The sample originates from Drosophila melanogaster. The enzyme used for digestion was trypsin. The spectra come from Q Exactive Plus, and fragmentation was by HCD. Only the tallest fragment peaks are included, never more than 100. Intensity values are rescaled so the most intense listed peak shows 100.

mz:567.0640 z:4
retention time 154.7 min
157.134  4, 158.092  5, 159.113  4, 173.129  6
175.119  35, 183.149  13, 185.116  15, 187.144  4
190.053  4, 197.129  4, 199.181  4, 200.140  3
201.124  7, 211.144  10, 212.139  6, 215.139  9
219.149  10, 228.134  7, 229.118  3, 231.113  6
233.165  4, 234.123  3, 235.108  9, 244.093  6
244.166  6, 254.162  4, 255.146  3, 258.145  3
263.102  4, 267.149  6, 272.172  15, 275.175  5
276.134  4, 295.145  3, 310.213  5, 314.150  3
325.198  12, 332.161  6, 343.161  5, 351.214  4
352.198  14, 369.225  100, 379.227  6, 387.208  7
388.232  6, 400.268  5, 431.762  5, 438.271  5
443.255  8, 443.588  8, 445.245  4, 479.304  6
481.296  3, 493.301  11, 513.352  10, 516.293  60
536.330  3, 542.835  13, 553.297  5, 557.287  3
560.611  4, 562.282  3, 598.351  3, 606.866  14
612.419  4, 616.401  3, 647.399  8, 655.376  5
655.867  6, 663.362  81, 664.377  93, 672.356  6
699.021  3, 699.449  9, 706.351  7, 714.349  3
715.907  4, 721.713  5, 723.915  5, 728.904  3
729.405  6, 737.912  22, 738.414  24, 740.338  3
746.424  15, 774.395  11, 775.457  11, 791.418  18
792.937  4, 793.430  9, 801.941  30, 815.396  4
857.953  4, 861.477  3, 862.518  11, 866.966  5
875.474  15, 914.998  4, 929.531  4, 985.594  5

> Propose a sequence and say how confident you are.
APRPPKQPIVQDFQFFPPR
ID confidence: 0.99

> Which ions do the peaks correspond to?
y3+	369.225
b12++	664.377
y5+	663.362
y4+	516.293
y1+	175.119
b14++	801.941
b13++ M+1	738.414
b13++	737.912
y6+	791.418
y2+	272.172
b15++	875.474
y3++	185.116
y3-NH3+	352.198
b11++	606.866
internal-PI-CO	183.149
b10++	542.835
b3+	325.198
y6-NH3+	774.395
b7+	775.457
b9++	493.301
internal-PI	211.144
internal-DF-CO	235.108
b14-NH3++	793.430
b12+++ M+1	443.588
b12+++	443.255
b6+	647.399
internal-VQ	228.134
b7-H2O++	379.227
b13-NH3++	729.405
internal-FF-CO	267.149
internal-QD	244.093
b7++	388.232
b12-NH3++	655.867
internal-PIVQD	553.297
internal-PIV	310.213
y1-NH3+	158.092
internal-VQD	343.161
internal-QPIV	438.271
b9+	985.594
b12-H2O++	655.376
b15-NH3++	866.966
y3-H2O+	351.214
b14-H2O++	792.937
y2-H2O+	254.162
internal-FQ	276.134
internal-DF	263.102
internal-FF	295.145
internal-VQ-CO	200.140
b11-NH3++	598.351
y2-NH3+	255.146
b13-H2O++	728.904